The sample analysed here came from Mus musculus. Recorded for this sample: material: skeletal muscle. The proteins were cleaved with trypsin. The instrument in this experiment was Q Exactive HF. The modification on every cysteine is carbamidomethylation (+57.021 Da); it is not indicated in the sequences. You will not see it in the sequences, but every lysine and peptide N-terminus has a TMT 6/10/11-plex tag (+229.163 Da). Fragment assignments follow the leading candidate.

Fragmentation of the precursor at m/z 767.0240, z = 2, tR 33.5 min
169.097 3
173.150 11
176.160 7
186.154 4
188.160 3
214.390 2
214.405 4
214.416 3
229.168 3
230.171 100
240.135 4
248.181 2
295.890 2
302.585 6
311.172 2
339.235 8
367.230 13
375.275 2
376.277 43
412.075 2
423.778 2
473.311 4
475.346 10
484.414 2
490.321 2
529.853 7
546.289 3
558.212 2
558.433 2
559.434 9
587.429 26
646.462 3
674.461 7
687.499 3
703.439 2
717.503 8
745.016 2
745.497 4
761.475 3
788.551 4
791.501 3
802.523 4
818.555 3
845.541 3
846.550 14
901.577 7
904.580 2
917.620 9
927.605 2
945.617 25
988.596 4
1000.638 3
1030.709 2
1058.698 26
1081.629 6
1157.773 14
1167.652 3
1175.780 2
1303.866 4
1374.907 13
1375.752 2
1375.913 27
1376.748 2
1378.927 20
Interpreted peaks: 376.277 = y1 +K | 475.346 = y2 +V | 687.499 = y4 +VL | 788.551 = y5 +T | 587.429 = b1 +K | 674.461 = b2 +S | 745.497 = b3 +A | 846.550 = b4 +T | 423.778 = b4(2+) | 945.617 = b5 +V | 473.311 = b5(2+) | 1058.698 = b6 +L | 529.853 = b6(2+) | 1157.773 = b7 +V | 927.605 = b5-H2O | 559.434 = a1 | 646.462 = a2 | 717.503 = a3 | 818.555 = a4 | 917.620 = a5 | 1030.709 = a6 | 230.171 = tag ion
Candidates:
#1 KSATVLVK | secure, 99%
PTMs: only the fixed ones; Formula: C62[13C]12H132N13[15N]3O17; Theoretical neutral mass: 1532.0270 Da; Precursor mass error: +4.2 ppm; Intensity explained: 61%; Backbone bonds with an ion: 7 of 7; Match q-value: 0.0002; Protein match: Titin (Ttn, A2ASS6); Protein positions: 31315-31322; Precursor neutral mass: 1532.033 Da; Order not fixed by the main ion series: none